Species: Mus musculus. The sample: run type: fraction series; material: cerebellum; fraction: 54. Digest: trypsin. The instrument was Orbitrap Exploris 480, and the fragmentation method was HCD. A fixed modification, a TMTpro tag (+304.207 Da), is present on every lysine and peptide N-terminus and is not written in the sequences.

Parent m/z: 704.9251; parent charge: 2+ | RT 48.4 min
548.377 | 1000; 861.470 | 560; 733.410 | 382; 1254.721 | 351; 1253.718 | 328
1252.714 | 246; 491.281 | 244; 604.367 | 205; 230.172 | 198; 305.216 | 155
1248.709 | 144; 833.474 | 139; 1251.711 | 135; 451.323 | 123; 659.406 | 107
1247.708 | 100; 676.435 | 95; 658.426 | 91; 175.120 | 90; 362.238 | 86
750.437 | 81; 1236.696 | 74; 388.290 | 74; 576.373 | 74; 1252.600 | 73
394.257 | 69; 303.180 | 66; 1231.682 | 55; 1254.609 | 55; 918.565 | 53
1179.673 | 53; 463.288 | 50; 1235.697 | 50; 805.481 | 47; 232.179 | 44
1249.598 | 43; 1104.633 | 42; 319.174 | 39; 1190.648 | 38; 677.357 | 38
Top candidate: GELEQPK
ID confidence: very high, 99%
PTMs: only the fixed ones
Formula: C50[13C]14H107N11[15N]4O19
Precursor mass error: +9.8 ppm
From protein: Vacuolar protein sorting-associated protein 53 homolog (Vps53, Q8CCB4)
Location: 402-408
Taxon: Mus musculus
Precursor neutral mass: 1407.836 Da
What each peak is: 548.377 y(2) | 861.470 b(5) | 733.410 b(4) | 491.281 b(2) | 604.367 b(3) | 305.216 intact tag | 833.474 a(5) | 451.323 y(1) | 659.406 y(3)-NH3 | 676.435 y(3) | 658.426 y(3)-H2O | 362.238 b(1) | 576.373 a(3) | 918.565 y(5) | 463.288 a(2) | 805.481 y(4)